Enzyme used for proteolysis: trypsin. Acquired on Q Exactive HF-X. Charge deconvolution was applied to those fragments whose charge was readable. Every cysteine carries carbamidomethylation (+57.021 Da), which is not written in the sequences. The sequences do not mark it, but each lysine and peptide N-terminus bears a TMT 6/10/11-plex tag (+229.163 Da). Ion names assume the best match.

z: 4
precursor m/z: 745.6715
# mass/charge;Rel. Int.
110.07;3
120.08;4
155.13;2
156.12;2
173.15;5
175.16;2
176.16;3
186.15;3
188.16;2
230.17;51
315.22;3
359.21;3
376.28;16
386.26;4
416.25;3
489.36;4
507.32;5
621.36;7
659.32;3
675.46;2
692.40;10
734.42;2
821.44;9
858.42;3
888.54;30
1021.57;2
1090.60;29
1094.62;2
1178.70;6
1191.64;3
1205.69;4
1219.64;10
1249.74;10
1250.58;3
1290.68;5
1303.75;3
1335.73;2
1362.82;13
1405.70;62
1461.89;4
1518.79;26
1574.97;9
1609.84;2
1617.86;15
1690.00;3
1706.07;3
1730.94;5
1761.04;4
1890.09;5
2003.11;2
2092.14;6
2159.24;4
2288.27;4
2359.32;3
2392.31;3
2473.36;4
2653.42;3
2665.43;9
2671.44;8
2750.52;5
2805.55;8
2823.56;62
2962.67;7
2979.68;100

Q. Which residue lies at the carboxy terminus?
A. K (lysine).

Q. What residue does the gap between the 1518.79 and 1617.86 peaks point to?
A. It works out to 99.07, which fits valine (V) (residue mass 99.07).

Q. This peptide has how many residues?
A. 18 residues in total.

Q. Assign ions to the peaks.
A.
p: 2979.68
b8: 1405.70
cleaved tag: 230.17
b3: 888.54
b5: 1090.60
b9: 1518.79
y1: 376.28
b10: 1617.86
y8: 1362.82
y7: 1249.74
y4: 692.40
b6: 1219.64
y10: 1574.97
y5: 821.44
y3: 621.36
y6: 1178.70
y15: 2092.14
y2: 507.32
b7: 1290.68
b11: 1730.94
y13: 1890.09
b16: 2473.36
b13: 2159.24
y9: 1461.89
b14: 2288.27
y12: 1761.04
b1: 416.25
a6: 1191.64
y11: 1690.00
b15: 2359.32

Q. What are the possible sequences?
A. WKDSDEADLVLAKEANMK
How sure: 99%

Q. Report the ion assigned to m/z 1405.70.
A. m/z 1405.70 corresponds to b8, i.e. the first 8 residues (WKDSDEAD), charge 1+.

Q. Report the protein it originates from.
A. Chromobox protein homolog 3 (CBX3, Q13185), residues 142 to 159.

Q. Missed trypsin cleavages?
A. The count is 2, after K2 and K13.

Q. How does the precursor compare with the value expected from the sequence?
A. The computed m/z is 745.6712; the error is therefore +0.4 ppm.